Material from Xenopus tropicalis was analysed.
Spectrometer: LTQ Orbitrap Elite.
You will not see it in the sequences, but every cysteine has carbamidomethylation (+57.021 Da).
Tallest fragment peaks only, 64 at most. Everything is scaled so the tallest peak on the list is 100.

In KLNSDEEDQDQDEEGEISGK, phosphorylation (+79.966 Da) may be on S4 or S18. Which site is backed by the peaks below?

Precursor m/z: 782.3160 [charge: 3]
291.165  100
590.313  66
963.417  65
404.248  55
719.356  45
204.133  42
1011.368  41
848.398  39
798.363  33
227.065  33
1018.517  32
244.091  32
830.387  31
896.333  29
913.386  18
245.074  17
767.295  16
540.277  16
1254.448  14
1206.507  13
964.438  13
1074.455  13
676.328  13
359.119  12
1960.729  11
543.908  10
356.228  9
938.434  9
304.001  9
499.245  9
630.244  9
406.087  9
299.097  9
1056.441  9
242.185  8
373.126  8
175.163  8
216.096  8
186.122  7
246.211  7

The peptide is KLNS(ph)DEEDQDQDEEGEISGK, with the modification on S4. When tested against y3 at 291.165, y6 at 590.313 and y9 at 963.417, the placement at S4 holds and the placement at S18 does not.

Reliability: firm, 99%
Peak assignments:
186.122  y2-H2O
204.133  y2
216.096  DQ-CO internal
227.065  DE-H2O internal
242.185  b2
244.091  DQ internal
245.074  DE internal
291.165  y3
356.228  b3
359.119  DQD internal
404.248  y4
540.277  b5-H3PO4
590.313  y6
719.356  y7
767.295  b6
798.363  b7-H3PO4
830.387  y8-H2O
848.398  y8
896.333  b7
913.386  b8-H3PO4
963.417  y9
1011.368  b8
1074.455  y10-NH3
1206.507  y11
1254.448  b10